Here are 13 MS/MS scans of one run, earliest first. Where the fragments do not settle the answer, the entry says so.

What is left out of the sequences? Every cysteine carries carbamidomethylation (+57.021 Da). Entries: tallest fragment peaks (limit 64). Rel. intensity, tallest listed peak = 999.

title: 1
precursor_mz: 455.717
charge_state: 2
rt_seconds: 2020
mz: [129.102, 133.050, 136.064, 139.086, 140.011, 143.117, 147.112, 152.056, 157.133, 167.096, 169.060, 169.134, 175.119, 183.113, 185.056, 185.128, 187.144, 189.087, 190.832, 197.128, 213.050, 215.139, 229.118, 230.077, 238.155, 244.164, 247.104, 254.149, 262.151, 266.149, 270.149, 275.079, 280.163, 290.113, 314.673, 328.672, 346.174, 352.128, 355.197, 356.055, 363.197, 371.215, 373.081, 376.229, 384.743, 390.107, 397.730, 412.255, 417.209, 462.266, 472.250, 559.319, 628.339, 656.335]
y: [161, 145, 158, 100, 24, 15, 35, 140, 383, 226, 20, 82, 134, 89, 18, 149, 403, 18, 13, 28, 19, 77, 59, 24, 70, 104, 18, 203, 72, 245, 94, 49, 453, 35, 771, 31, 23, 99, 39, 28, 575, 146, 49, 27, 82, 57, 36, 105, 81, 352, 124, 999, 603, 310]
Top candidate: AIS(ph)SVEPK
Probability correct: 0.35
Ion assignments: {"y5": 559.32, "y6-98^2": 314.67, "y6-98": 628.34, "y5^2": 280.16, "a2": 157.13, "b3-98": 254.15, "y1-18": 129.10, "b2": 185.13, "y7-98^2": 371.22, "y2": 244.16, "b3": 352.13, "int. VE": 229.12, "y3-18": 355.20, "y1": 147.11}

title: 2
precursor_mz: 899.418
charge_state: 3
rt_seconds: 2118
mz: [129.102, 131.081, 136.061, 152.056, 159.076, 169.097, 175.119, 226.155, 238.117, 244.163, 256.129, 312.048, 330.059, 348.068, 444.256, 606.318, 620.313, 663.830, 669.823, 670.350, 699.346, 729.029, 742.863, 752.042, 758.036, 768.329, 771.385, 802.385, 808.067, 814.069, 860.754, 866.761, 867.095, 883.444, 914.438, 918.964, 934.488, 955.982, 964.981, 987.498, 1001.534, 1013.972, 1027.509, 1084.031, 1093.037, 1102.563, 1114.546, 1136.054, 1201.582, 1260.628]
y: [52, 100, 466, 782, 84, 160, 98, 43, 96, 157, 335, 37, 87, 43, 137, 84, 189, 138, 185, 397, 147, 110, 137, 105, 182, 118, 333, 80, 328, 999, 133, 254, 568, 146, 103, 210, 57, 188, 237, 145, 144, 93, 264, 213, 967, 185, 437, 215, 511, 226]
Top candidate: SAPASPNHAGVLSAHSSGAQTPES(ph)LSR
Probability correct: 0.50
Other candidates: SAPASPNHAGVLSAHSSGAQTPESLS(ph)R [0.45]
Localization is not certain.
Ion assignments (top candidate): {"y22-98^2": 1093.04, "parent-98^3 iso1": 867.10, "y12-98": 1201.58, "y11-98": 1114.55, "y6-98": 670.35, "b3": 256.13, "y10-98": 1027.51, "parent-98^3": 866.76, "b14": 1260.63, "y19-98^2": 918.96, "b12": 1102.56, "y13-98^2": 669.82, "int. AP": 169.10, "b15^2": 699.35, "y18-98^2": 883.44, "y20-98^2": 987.50, "b16^2": 742.86, "y4-98": 444.26, "y6": 768.33, "b20^2": 914.44, "a2": 131.08, "y1": 175.12, "b3-18": 238.12, "b2": 159.08}

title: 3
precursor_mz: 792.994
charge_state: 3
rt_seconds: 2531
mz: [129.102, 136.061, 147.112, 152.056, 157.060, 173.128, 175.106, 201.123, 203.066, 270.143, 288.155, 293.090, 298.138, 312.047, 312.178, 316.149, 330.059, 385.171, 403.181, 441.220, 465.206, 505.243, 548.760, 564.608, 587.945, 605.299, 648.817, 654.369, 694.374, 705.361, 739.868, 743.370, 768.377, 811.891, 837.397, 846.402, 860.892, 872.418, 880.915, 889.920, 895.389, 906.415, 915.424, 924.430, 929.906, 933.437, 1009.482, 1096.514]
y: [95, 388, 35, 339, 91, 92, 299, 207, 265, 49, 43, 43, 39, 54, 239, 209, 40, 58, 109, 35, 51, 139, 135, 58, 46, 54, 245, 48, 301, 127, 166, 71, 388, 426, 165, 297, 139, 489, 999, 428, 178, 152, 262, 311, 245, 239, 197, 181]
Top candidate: SDLSSS(ph)SGS(ph)LSLSHGSSSLEHR
Probability correct: 0.80
Other candidates: SDLSS(ph)SSGS(ph)LSLSHGSSSLEHR [0.10]
Localization is not certain.
Ion assignments (top candidate): {"y8": 872.42, "y16-98^2": 811.89, "y15-98^2": 768.38, "b2": 203.07, "y12^2": 648.82, "y2": 312.18, "b3": 316.15, "int. LS": 201.12, "y9": 1009.48, "y10": 1096.51, "y17-98^2": 895.39, "y14-98^2": 739.87, "y9^2": 505.24, "y16^2": 860.89, "y10^2": 548.76, "y13^2": 705.36, "b4": 403.18, "int. LS-28": 173.13, "b4-18": 385.17, "y11^2": 605.30, "a3": 288.16, "b3-18": 298.14, "y3": 441.22}

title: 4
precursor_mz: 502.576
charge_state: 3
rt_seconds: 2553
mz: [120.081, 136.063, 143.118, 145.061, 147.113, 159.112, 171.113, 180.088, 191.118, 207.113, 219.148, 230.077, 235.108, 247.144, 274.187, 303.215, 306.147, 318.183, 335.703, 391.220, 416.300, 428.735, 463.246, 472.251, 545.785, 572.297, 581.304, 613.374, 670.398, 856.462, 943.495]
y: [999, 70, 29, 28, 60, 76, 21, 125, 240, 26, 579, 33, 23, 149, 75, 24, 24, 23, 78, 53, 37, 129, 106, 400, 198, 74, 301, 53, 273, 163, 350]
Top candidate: FVAFSGEGQS(ph)LRK
Probability correct: 0.90
Stretches of unproven order: F1-V2, F4-S10
Ion assignments: {"imm(F)": 120.08, "a2": 219.15, "y9-98^2": 472.25, "y9-98": 943.50, "y11-98^2": 581.30, "y6-98": 670.40, "y10-98^2": 545.79, "y8-98": 856.46, "b2": 247.14, "y8-98^2": 428.74, "y6-98^2": 335.70, "y1": 147.11, "y5-98": 613.37, "y3": 416.30, "int. VA-28": 143.12, "int. SG": 145.06, "int. FS-28": 207.11, "int. AFS": 306.15, "y2": 303.22, "b3": 318.18, "int. FS": 235.11, "int. VA": 171.11}

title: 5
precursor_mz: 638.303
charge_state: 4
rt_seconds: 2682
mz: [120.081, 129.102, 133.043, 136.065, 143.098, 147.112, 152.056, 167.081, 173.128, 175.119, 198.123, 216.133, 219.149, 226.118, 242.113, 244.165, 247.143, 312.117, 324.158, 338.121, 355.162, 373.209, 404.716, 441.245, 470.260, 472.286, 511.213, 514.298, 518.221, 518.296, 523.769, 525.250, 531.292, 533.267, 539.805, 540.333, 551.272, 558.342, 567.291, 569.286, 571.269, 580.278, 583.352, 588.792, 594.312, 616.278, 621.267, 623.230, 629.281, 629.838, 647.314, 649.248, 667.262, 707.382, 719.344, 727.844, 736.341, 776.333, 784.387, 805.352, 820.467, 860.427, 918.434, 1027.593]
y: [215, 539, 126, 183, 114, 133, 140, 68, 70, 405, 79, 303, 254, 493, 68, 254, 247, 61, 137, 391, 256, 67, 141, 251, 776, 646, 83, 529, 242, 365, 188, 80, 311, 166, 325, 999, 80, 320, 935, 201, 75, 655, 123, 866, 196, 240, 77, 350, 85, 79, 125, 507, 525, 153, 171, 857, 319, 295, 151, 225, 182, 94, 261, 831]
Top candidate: RT(ph)PTMPQEEAAACPPHILPPEK
Probability correct: 0.90
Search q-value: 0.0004; Stretches of unproven order: R1-T2, P3-M5, P6-E8, E9-A11, P14-I17, P20-E21
Ion assignments: {"y9": 1027.59, "y4": 470.26, "y1-18": 129.10, "y9^2": 514.30, "b5": 667.26, "b5-18": 649.25, "b2": 338.12, "int. PPHIL": 558.34, "int. PQE": 355.16, "b5-98": 569.29, "y10^2": 594.31, "y1": 147.11, "imm(C(cam))": 133.04, "y5": 583.35, "b8^2": 511.21, "y11^2": 629.84, "y3": 373.21}

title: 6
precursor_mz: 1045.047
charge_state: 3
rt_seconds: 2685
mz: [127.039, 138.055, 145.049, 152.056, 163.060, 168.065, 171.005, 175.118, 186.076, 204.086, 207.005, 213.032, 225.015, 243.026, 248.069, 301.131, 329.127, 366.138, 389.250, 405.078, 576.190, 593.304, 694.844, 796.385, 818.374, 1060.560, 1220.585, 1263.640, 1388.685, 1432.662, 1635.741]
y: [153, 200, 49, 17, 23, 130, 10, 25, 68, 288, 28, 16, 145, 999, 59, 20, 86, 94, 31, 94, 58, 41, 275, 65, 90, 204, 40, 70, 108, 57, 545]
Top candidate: none found

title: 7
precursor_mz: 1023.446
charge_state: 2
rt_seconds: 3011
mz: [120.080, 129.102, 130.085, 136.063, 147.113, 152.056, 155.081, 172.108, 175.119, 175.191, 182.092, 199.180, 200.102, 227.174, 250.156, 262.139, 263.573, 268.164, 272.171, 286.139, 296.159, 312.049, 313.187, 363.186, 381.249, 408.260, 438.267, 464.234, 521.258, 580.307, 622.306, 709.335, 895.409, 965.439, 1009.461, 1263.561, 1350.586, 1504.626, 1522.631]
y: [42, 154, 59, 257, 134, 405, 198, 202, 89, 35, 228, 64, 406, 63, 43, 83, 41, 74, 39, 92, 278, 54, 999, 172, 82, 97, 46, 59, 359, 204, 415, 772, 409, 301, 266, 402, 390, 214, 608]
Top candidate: QALLGDSGS(ph)QNWSTGTTDK
Probability correct: 0.95
Stretches of unproven order: Q1-A2, L4-Q10
Ion assignments: {"b3": 313.19, "y7": 709.34, "y15-98": 1522.63, "y6": 622.31, "y8": 895.41, "b2": 200.10, "y12-98": 1263.56, "y13-98": 1350.59, "y5": 521.26, "b3-17": 296.16, "y9": 1009.46, "b2-18": 182.09, "b6-18": 580.31, "a2": 172.11, "y3": 363.19, "y1-18": 129.10, "y1": 147.11, "b4-18": 408.26, "int. LGD": 286.14, "y2": 262.14, "int. LL-28": 199.18, "int. LL": 227.17, "y1-17": 130.09, "y4": 464.23}

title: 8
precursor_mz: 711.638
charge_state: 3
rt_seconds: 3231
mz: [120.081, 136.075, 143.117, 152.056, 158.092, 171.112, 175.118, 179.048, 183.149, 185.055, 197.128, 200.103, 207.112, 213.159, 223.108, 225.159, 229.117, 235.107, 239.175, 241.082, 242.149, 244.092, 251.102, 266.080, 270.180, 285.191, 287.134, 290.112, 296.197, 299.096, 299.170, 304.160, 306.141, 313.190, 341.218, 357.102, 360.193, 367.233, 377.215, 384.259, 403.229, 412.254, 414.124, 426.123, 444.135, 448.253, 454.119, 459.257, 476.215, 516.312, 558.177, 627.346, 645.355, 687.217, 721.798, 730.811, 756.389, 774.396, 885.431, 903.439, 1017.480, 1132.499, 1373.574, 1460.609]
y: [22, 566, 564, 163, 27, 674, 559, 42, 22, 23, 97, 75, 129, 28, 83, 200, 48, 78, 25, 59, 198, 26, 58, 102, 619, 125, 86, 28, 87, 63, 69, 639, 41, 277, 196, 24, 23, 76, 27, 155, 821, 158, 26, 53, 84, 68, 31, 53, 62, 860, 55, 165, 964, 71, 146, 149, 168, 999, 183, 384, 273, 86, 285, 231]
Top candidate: GLVAAYSGDS(ph)DNEEELVER
Probability correct: 0.85
Other candidates: GLVAAYS(ph)GDSDNEEELVER [0.15]
Localization is not certain.
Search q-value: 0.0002; Stretches of unproven order: G1-L2, Y6-S10
Ion assignments (top candidate): {"y6": 774.40, "y5": 645.36, "y4": 516.31, "y3": 403.23, "b2": 171.11, "y2": 304.16, "b3": 270.18, "imm(Y)": 136.08, "a2": 143.12, "y1": 175.12, "y7": 903.44, "y12-98": 1373.57, "y8": 1017.48, "y13-98": 1460.61, "int. VAA": 242.15, "b4": 341.22, "y7-18": 885.43, "y6-18": 756.39, "y5-18": 627.35, "b5": 412.25, "a5": 384.26, "y13-98^2": 730.81, "int. AY-28": 207.11, "y2-17": 287.13, "y9": 1132.50, "int. YS-28": 223.11, "int. AY": 235.11, "int. YS": 251.10, "int. VE": 229.12, "int. AAY": 306.14, "int. LV": 213.16, "y1-17": 158.09, "int. NE": 244.09}

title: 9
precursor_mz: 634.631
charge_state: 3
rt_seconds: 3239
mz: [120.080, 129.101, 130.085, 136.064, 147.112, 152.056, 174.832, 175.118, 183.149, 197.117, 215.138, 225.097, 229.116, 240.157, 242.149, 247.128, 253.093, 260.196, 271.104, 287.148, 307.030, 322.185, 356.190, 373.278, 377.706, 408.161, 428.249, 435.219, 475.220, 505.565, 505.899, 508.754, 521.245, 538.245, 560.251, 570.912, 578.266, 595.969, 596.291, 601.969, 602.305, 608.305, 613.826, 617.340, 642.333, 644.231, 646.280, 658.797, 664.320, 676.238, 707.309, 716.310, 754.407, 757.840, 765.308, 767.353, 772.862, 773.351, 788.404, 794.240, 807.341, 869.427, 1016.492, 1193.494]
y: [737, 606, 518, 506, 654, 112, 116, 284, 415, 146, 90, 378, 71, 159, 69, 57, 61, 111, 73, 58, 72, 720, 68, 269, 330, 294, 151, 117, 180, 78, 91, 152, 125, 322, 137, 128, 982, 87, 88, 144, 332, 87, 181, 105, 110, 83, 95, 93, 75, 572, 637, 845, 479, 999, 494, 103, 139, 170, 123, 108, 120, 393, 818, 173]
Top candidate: HSNS(ph)LGPIFDHEDLLK
Probability correct: 0.95
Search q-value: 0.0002; Stretches of unproven order: H1-S2, N3-L5, P7-I8, E12-D13
Ion assignments: {"b6-98": 578.27, "b13-98^2": 716.31, "y8": 1016.49, "imm(F)": 120.08, "y1": 147.11, "y1-18": 129.10, "b6": 676.24, "y1-17": 130.09, "b13^2": 765.31, "y6": 754.41, "y7": 869.43, "b2": 225.10, "y6^2": 377.71, "b4-98": 408.16, "y3": 373.28, "y10^2": 613.83, "y8^2": 508.75, "parent-98^3": 601.97, "b14-98^2": 772.86, "b5-98": 521.25, "b8-98": 788.40, "y7^2": 435.22, "y2": 260.20, "y11^2": 642.33, "y5": 617.34, "b12-98^2": 658.80, "int. DL": 229.12, "int. DH": 253.09}

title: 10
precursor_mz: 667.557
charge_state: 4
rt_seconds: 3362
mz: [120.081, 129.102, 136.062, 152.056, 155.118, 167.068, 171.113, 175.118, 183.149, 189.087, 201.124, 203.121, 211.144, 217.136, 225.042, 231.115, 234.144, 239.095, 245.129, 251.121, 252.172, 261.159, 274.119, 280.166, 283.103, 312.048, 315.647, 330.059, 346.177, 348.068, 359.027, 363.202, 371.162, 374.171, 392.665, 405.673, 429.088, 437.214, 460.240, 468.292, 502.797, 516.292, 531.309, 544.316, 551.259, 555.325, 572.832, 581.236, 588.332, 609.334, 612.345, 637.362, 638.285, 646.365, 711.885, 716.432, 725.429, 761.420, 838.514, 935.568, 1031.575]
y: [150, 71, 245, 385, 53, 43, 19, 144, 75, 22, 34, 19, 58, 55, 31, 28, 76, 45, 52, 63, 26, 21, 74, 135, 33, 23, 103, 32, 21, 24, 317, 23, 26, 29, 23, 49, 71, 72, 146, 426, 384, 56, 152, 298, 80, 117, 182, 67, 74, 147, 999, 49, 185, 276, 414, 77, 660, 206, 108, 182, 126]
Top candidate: TPFECS(ph)QSEVMFLSLDKKPESK
Probability correct: 0.40
Other candidates: T(ph)PFECSQSEVMFLSLDKKPESK [0.30]; TPFECSQS(ph)EVMFLSLDKKPESK [0.20]
Localization is not certain.
Ion assignments (top candidate): {"y12^2": 711.89, "y11^2": 646.37, "y13^2": 761.42, "y10^2": 572.83, "imm(F)": 120.08, "y4": 460.24, "y9": 1031.58, "y6": 716.43, "y2": 234.14, "y5": 588.33, "y1-18": 129.10, "y9^2": 516.29, "y11-18^2": 637.36, "int. PFE": 374.17, "b3": 346.18, "a2": 171.11}

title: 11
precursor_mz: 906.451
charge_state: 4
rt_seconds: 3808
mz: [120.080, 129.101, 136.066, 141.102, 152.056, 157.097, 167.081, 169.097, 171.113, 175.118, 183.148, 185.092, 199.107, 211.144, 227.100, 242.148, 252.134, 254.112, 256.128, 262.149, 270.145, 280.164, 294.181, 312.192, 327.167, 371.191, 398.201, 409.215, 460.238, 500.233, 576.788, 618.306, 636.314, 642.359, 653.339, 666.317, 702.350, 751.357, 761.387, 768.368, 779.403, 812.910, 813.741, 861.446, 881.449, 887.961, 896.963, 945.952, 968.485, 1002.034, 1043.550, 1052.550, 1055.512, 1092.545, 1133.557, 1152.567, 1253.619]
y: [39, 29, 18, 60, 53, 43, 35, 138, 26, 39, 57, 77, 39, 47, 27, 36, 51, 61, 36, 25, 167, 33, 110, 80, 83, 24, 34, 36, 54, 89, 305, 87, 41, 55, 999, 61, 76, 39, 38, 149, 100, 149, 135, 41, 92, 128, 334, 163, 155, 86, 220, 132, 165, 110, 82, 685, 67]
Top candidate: ESQLAHIKDEPPPLS(ph)PAPLTPATPSSLDPFFSR
Probability correct: 0.95
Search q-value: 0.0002; Stretches of unproven order: E1-H6, K8-A17, P18-A22, P29-F30
Ion assignments: {"y5": 653.34, "y10": 1152.57, "b17-98^2": 896.96, "y10^2": 576.79, "int. TPA": 270.15, "y9": 1055.51, "b17^2": 945.95, "y8": 968.49, "b15-98^2": 812.91, "y6": 768.37, "int. PA": 169.10, "b20-98^2": 1052.55, "b20-18^2": 1092.55, "int. PLT-18": 294.18, "b7": 779.40, "y7": 881.45, "int. PSSLD": 500.23, "y11-18^2": 618.31, "b19-98^2": 1002.03, "b10-18": 1133.56, "int. PLT": 312.19, "int. PS": 185.09, "y13-18^2": 702.35, "y11": 1253.62, "b6": 666.32, "int. PA-28": 141.10, "int. PL-28": 183.15, "int. TPA-18": 252.13, "int. PL": 211.14, "int. PS-28": 157.10, "y5-17": 636.31, "b16-98^2": 861.45, "int. TP": 199.11, "imm(F)": 120.08, "y1": 175.12, "b7-18": 761.39, "y3": 409.22, "int. QL": 242.15, "int. PS-18": 167.08, "int. EP": 227.10, "int. TP-28": 171.11, "y2": 262.15, "int. TPAT": 371.19}

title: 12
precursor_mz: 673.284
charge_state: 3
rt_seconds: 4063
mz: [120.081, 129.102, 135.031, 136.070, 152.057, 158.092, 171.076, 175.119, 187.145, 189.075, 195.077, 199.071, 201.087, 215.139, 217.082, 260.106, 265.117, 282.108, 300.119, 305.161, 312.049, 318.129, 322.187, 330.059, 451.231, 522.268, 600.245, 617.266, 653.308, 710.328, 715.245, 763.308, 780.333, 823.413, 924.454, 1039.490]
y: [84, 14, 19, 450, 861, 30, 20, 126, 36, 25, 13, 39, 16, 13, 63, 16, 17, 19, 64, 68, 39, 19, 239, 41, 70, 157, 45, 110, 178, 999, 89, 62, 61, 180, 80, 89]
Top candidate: T(ph)QSGNFYTDTLGMAEFR
Probability correct: 0.70
Other candidates: TQS(ph)GNFYTDTLGMAEFR [0.30]
Localization is not certain.
Ion assignments (top candidate): {"y6": 710.33, "y2": 322.19, "y7": 823.41, "y5": 653.31, "y4": 522.27, "y1": 175.12, "b6-98": 617.27, "y9": 1039.49, "b6": 715.25, "imm(F)": 120.08, "y8": 924.45, "y3": 451.23, "y2-17": 305.16, "int. TDT-18": 300.12, "int. TD": 217.08, "b7-98": 780.33, "int. TD-18": 199.07, "int. TL-28": 187.15, "y1-17": 158.09, "int. TDT": 318.13, "int. YT": 265.12, "int. AE": 201.09, "int. GMA": 260.11, "int. TL": 215.14}

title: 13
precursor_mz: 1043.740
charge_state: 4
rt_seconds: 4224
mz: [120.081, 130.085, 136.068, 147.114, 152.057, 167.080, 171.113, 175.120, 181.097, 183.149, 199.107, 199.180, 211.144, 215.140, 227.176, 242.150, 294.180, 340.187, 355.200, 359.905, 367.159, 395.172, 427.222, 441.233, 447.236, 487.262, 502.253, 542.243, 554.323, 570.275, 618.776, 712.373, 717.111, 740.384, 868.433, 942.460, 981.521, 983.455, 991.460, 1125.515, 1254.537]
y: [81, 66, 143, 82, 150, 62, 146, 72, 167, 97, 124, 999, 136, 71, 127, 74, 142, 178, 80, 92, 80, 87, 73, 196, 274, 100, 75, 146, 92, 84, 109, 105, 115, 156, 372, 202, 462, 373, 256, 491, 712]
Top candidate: not identified

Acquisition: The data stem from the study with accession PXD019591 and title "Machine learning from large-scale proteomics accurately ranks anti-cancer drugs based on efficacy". Taxon: Homo sapiens. Experimental condition: material: cancer cell line. Proteins were subjected to digestion with trypsin. Spectrometer: Q Exactive Plus.